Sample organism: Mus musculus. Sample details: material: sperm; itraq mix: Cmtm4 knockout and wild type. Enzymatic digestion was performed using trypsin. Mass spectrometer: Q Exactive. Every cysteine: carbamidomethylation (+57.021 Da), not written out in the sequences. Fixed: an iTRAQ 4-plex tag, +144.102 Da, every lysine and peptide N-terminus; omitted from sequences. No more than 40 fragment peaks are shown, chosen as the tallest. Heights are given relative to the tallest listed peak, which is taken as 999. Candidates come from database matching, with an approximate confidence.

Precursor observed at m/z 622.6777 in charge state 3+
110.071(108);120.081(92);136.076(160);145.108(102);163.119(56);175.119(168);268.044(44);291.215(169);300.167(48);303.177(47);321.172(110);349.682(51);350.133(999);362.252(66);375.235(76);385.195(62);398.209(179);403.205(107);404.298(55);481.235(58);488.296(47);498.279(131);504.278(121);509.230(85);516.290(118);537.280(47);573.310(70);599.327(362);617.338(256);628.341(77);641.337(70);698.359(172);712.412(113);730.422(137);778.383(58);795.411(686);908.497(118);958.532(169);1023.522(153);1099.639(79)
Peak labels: 175.119 [y1]; 375.235 [y3]; 504.278 [y4]; 641.337 [y5]; 321.172 [y5++]; 698.359 [y6]; 349.682 [y6++]; 795.411 [y7]; 398.209 [y7++]; 908.497 [y8]; 1023.522 [y9]; 403.205 [b3]; 516.290 [b4]; 617.338 [b5]; 730.422 [b6]; 958.532 [b8]; 778.383 [y7-NH3]; 385.195 [b3-H2O]; 498.279 [b4-H2O]; 599.327 [b5-H2O]; 712.412 [b6-H2O]; 488.296 [a4]; 110.071 [imm. H]; 145.108 [tag ion]
Peptide: GNSLTLIDLPGHESLR (near certain)
Explained intensity: 63%
From protein: Signal recognition particle receptor subunit beta (Srprb, P47758)
Location: 108-123
Protein's organism: Mus musculus
Order not shown by the fragments: G1-S3, S14-L15